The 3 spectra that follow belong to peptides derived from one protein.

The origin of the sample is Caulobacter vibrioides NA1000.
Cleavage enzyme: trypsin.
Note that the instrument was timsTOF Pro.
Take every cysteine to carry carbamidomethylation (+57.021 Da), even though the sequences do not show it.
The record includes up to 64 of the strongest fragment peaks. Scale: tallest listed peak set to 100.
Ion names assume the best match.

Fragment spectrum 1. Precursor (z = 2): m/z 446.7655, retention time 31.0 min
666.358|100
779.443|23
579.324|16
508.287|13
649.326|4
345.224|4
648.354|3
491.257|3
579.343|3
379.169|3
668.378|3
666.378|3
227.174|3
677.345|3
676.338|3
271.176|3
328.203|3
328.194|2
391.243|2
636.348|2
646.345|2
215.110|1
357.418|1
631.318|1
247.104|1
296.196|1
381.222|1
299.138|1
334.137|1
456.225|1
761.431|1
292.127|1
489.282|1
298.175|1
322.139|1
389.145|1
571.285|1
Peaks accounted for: 345.224 -> y3, 508.287 -> y4, 579.324 -> y5, 666.358 -> y6, 779.443 -> y7, 227.174 -> b2, 271.176 -> y2-NH3, 328.194 -> y3-NH3, 491.257 -> y4-NH3, 649.326 -> y6-NH3, 761.431 -> y7-H2O, 381.222 -> y7-H2O^2+, 296.196 -> b3-H2O, 292.127 -> internal AYG, 322.139 -> internal SAY
Sequence: LLSAYGIR, very high

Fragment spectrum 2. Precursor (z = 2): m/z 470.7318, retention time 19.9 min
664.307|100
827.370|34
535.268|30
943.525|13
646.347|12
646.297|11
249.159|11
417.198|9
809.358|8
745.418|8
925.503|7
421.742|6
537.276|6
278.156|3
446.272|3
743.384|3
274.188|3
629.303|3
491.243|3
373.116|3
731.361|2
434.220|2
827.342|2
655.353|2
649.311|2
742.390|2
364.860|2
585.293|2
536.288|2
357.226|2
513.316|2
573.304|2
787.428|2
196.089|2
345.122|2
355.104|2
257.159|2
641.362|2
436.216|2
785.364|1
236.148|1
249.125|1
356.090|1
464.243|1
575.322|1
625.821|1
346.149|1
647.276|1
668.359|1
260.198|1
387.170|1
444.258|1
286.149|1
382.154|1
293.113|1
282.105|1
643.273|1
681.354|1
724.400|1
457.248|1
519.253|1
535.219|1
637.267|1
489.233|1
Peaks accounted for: 274.188 -> y2, 434.220 -> y3, 535.268 -> y4, 664.307 -> y5, 827.370 -> y6, 257.159 -> y2-NH3, 417.198 -> y3-NH3, 646.297 -> y5-H2O, 647.276 -> y5-NH3, 809.358 -> y6-H2O, 489.233 -> b4-H2O, 249.159 -> a2, 293.113 -> internal YE
Sequence: LYETCVR, very high

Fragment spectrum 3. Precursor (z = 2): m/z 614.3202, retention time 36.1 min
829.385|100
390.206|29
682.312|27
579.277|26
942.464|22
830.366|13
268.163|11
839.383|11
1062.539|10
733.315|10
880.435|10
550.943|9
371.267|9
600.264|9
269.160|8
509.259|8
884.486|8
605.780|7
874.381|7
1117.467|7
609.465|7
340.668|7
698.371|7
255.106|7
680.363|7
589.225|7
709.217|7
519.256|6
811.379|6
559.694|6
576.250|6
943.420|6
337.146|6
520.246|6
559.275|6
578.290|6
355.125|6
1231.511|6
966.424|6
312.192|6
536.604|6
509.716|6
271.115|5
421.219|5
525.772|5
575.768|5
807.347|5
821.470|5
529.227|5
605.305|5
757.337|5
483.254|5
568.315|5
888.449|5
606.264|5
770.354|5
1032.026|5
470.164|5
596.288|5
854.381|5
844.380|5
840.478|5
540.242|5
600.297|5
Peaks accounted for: 390.206 -> y4, 519.256 -> y5, 682.312 -> y6, 829.385 -> y7, 942.464 -> y8, 811.379 -> y7-H2O, 268.163 -> b3-H2O, 605.305 -> precursor-H2O^2+
Sequence: ATLIFYEGASR, very high

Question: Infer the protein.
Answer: Ribosomal RNA small subunit methyltransferase I (rsmI, A0A0H3C5A7).

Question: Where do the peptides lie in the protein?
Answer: LLSAYGIR (57-64), ATLIFYEGASR (169-179), LYETCVR (206-212).

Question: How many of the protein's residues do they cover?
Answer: 9% (26 of 290 residues).